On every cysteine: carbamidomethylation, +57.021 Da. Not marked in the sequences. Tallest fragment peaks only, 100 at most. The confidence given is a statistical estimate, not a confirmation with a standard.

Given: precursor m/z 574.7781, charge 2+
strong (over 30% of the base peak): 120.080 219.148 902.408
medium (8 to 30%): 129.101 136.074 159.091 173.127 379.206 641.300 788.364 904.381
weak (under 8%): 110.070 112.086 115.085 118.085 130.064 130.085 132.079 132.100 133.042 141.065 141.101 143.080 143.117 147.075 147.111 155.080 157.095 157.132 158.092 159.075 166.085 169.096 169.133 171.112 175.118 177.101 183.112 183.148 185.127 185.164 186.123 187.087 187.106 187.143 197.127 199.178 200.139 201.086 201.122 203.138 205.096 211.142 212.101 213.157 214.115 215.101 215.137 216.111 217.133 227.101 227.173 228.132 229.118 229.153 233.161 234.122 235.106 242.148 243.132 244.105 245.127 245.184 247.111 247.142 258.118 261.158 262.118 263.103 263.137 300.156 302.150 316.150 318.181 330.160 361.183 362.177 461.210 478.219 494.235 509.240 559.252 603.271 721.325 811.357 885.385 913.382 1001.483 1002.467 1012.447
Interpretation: FVNFFDGFR
Estimated confidence: confident, 99%
Formula: C57H73N13O13 | Calculated mass: 1147.5451 Da | Error: -3.0 ppm | Intensity explained: 53% | Bonds covered: 7 of 8 | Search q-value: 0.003
Annotation: 112.086 = Imm-R-NH3; 120.080 = Imm-F; 158.092 = y1-NH3; 175.118 = y1; 177.101 = internal GF-CO; 186.123 = internal VN-CO; 205.096 = internal GF; 214.115 = internal VN; 219.148 = a2; 234.122 = internal NF-CO; 247.142 = b2; 262.118 = internal NF; 361.183 = b3; 362.177 = y3-NH3; 379.206 = y3; 494.235 = y4; 641.300 = y5; 788.364 = y6; 885.385 = y7-NH3; 902.408 = y7; 1001.483 = y8

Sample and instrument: Experimental condition: organism: human gut metagenome; material: feces (ex vivo cultured gut microbiota). Cleaved with trypsin. Instrument: Orbitrap Exploris 480 (fragmentation by HCD).